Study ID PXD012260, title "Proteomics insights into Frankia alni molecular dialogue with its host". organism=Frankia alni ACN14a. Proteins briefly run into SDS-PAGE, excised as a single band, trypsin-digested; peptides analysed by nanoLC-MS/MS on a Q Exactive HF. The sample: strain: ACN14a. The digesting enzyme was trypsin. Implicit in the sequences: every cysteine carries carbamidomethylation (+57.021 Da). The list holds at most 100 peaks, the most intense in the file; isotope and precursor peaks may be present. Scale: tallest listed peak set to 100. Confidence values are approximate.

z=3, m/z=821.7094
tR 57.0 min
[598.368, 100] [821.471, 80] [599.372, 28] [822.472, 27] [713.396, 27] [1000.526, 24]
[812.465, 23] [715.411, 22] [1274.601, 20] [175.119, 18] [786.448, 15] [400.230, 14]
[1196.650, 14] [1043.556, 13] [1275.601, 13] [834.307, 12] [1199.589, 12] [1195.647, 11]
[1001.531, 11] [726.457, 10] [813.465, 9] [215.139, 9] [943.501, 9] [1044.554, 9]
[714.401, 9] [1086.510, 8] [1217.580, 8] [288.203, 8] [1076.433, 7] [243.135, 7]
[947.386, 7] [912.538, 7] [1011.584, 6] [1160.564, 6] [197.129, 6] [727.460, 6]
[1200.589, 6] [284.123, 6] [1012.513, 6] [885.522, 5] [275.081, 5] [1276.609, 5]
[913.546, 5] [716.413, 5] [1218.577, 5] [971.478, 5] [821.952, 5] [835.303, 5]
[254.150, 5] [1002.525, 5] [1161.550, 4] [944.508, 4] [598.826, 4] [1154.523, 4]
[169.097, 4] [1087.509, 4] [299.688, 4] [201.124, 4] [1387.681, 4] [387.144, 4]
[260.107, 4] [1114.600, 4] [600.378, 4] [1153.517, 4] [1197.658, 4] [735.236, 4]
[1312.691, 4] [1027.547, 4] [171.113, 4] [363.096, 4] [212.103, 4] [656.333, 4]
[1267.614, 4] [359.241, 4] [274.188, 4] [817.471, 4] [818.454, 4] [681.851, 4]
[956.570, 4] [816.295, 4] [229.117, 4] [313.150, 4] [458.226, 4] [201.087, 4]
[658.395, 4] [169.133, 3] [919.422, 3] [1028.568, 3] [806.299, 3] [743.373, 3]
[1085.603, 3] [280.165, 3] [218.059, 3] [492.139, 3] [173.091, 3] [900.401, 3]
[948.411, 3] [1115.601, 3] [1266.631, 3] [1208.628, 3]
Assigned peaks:
* 175.12 = y1
* 288.20 = y2
* 598.37 = y5
* 299.69 = y5^2
* 713.40 = y6
* 812.47 = y7
* 943.50 = y8
* 1000.53 = y9
* 1160.56 = y10
* 1217.58 = y11
* 1274.60 = y12
* 1387.68 = y13
* 260.11 = b2
* 834.31 = b7
* 947.39 = b8
* 1076.43 = b9
* 816.30 = b7-18
* 171.11 = IG internal
* 212.10 = PN internal
* 215.14 = IE-28 internal
* 218.06 = GC internal
* 243.14 = IE internal
* 275.08 = GGC internal
* 363.10 = CSD internal
* 492.14 = CSDE internal
* 599.37 = y5 M+1
* 600.38 = y5 M+2
* 714.40 = y6 M+1
* 813.47 = y7 M+1
* 835.30 = b7 M+1
* 944.51 = y8 M+1
* 1001.53 = y9 M+1
* 1218.58 = y11 M+1
* 1275.60 = y12 M+1
* 1276.61 = y12 M+2
Call: VCSDEGWIEIGGCGMVDPNVLR - 0.99
PTMs: only the fixed ones
Precursor mass error: +1.4 ppm
Matched intensity: 48%
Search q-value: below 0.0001
Protein's organism: Frankia alni